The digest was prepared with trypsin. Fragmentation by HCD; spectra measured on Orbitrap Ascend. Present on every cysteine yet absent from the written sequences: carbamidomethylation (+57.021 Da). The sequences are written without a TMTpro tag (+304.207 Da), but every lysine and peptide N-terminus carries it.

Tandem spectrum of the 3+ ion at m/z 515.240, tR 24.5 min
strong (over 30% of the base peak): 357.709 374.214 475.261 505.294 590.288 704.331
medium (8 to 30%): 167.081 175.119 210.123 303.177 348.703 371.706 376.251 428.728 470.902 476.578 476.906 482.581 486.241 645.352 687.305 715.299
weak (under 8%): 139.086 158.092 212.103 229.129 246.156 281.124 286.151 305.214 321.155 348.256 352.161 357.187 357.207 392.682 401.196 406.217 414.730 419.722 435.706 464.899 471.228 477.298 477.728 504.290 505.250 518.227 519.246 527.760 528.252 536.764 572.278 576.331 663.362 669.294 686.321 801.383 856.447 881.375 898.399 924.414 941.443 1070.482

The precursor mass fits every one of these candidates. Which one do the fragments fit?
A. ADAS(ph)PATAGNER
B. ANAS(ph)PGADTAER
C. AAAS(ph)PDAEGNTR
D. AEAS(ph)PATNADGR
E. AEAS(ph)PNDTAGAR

AEAS(ph)PNDTAGAR, listed as E. For the b and y ions, the match counts are 2 for A, 2 for B, 2 for C, 7 for D and 12 for E.

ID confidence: high, 99%
Fragment ions: b2+ (505.294); y7+ (704.331); y6+ (590.288); y5+ (475.261); y4+ (374.214); b1+ (376.251); b4-H3PO4+ (645.352); y3+ (303.177); y7-NH3+ (687.305); y1+ (175.119); precursor-H3PO4+++ (482.581); y8++ (401.196); y6-H2O+ (572.278); b3+ (576.331); y7-H2O+ (686.321); y1-NH3+ (158.092); a2+ (477.298); y3-NH3+ (286.151); a1+ (348.256); y8+ (801.383); y4-NH3+ (357.187); y8-NH3++ (392.682); y9-H3PO4++ (435.706); int(PN) (212.103); y2-NH3+ (229.129); y10-H3PO4++ (471.228); y2+ (246.156); y10-H3PO4+ (941.443); b6-H3PO4+ (856.447); y11-H3PO4+ (1070.482); whole tag (305.214)